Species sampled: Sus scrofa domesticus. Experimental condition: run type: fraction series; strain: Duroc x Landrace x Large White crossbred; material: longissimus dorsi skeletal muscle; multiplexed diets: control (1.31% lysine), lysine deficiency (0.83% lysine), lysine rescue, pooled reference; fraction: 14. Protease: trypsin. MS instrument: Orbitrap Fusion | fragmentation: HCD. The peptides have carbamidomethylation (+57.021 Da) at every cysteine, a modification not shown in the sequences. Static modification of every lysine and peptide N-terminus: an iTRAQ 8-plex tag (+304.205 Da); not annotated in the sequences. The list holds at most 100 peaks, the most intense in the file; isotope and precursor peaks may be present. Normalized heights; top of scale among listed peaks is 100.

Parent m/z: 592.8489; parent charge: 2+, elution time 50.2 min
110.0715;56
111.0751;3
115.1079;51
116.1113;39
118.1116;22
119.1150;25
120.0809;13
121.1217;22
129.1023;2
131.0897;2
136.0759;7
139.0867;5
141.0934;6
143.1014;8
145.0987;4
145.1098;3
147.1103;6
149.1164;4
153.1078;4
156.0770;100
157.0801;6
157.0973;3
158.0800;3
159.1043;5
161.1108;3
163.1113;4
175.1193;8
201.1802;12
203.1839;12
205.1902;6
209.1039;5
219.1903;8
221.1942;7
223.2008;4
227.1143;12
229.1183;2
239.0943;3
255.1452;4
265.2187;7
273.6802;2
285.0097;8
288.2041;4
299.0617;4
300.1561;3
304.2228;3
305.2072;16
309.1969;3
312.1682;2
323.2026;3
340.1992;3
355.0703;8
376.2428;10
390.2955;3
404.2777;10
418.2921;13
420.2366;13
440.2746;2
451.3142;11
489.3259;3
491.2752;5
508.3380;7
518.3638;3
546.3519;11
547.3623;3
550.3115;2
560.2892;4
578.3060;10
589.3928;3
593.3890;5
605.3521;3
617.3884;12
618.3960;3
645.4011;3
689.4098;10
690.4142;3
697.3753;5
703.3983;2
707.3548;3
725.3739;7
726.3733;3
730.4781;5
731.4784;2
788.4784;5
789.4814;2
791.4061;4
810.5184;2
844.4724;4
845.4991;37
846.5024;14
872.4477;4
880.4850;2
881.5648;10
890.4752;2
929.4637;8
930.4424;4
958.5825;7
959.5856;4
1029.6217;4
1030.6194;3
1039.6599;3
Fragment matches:
156.0770 y1 +H
227.1143 y2 +A
340.1992 y3 +L
418.2921 b1 +L
546.3519 b2 +Q
617.3884 b3 +A
730.4781 b4 +L
845.4991 b5 +D
958.5825 b6 +L
1029.6217 b7 +A
209.1039 y2-H2O
390.2955 a1
518.3638 a2
589.3928 a3
229.1183 int. LD
300.1561 int. ALD
110.0715 immonium H
115.1079 reporter
116.1113 reporter
118.1116 reporter
119.1150 reporter
121.1217 reporter
111.0751 immonium H iso1
157.0801 y1 iso1
618.3960 b3 iso1
731.4784 b4 iso1
846.5024 b5 iso1
959.5856 b6 iso1
1030.6194 b7 iso1
Suggested sequence: LQALDLAH (high)
Mods: only the fixed ones
Elemental formula: C46[13C]7H89N14[15N]O15
Precursor mass error: -3.0 ppm
Explained intensity: 55%
Bond coverage: 7 of 7
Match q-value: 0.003
Neutral mass: 1183.683 Da
Peptide ends: one end was not made by the enzyme